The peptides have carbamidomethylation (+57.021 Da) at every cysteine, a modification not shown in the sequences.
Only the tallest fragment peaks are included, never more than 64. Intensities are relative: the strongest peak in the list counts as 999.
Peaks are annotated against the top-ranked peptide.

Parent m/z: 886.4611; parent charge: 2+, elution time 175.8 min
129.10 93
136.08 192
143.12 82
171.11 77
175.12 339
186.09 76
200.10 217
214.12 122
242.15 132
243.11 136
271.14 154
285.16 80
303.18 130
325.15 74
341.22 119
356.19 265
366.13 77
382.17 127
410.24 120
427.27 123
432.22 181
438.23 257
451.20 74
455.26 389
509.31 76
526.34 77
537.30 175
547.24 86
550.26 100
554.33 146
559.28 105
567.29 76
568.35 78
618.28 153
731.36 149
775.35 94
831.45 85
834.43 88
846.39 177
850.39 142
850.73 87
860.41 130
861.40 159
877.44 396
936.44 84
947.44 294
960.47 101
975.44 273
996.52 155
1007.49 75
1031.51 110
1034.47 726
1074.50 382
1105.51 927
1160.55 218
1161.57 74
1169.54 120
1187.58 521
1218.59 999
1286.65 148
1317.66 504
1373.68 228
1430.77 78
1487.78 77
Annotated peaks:
143.12  int. GL-CO
171.11  int. GL
175.12  y1+
186.09  int. NA
214.12  b2+
242.15  int. AGL
243.11  int. NAG
285.16  b3+
303.18  y3+
325.15  b4-NH3+
341.22  int. AGLV
356.19  int. NAGL
427.27  a5+
432.22  y4+
438.23  b5-NH3+
455.26  b5+
526.34  a6+
537.30  b6-NH3+
547.24  y5+
554.33  b6+
618.28  y6+
731.36  y7+
860.41  y8+
947.44  y9+
1034.47  y10+
1105.51  y11+
1218.59  y12+
1317.66  y13+
Top hit: VNAGLVLASSELADEGAR - 99%
Chemical formula: C74H126N22O28
Explained intensity: 56%
Bond coverage: 14 of 17
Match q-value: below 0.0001
Precursor neutral mass: 1770.908 Da
Order not fixed by the main ion series: V1-N2, G4-L5, G16-A17
Further peaks fit a co-eluting peptide: QAAQSVIVEAEQEVDR (2+, m/z 886.44): b2+ 200.10, b3+ 271.14, y6+ 775.35, y7+ 846.39, y8+ 975.44, y9+ 1074.50, y10+ 1187.58, y11+ 1286.65, y12+ 1373.68

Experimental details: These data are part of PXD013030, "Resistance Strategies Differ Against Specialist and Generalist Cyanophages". Recorded for this sample: organism: Synechococcus; treatment: cyanophage infection. The proteins were cleaved with trypsin. MS instrument: Q Exactive | fragmentation: HCD.